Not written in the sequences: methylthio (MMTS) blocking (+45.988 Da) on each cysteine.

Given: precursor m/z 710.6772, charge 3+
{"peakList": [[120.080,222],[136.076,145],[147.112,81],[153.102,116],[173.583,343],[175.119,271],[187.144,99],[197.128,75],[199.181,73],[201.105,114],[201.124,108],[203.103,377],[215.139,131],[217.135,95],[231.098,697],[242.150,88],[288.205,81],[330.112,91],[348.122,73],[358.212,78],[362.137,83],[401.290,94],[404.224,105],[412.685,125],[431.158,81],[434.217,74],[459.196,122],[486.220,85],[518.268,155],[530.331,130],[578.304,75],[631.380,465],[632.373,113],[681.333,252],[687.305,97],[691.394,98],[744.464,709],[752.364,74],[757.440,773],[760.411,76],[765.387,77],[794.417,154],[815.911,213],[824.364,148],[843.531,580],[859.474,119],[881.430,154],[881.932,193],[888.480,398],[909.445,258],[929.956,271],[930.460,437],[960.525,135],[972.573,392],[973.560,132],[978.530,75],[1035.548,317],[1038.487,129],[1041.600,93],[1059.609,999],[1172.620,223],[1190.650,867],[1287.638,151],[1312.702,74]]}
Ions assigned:
175.119,y1 +R
434.217,y3 +MQ
757.440,y6 +PLL
888.480,y7 +M
1035.548,y8 +F
1172.620,y9 +H
1287.638,y10 +D
765.387,y12^2 +EI
815.911,y13^2 +T
881.430,y14^2 +M
929.956,y15^2 +P
687.305,b12^2
120.080,imm F
881.932,y14^2 iso1
930.460,y15^2 iso1
Ranking:
1. GDVPMTEIDHFMPLLMQR (confidence 99%)
Matched intensity: 28% | Bonds covered: 11 of 17 | Species: Mus musculus
Another precursor seems to contribute: TEMSEVLTEILR, 2+, precursor 710.87. Ions: b2 231.098, y2 288.205, b3 362.137, y3 401.290, y4 530.331, y5 631.380, y6 744.464, y7 843.531, y8 972.573, y9 1059.609, y10 1190.650

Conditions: The sample is from Mus musculus. The sample: material: lacrimal gland; strain: NOR/LtJ (NOD-derived); health: Sjögren's disease model (dry eye); time: 38 weeks of age; extract: urea lysate, S-Trap tryptic digest. The peptides come from proteins digested with trypsin. Note that the data were acquired on Orbitrap Fusion ETD with HCD fragmentation.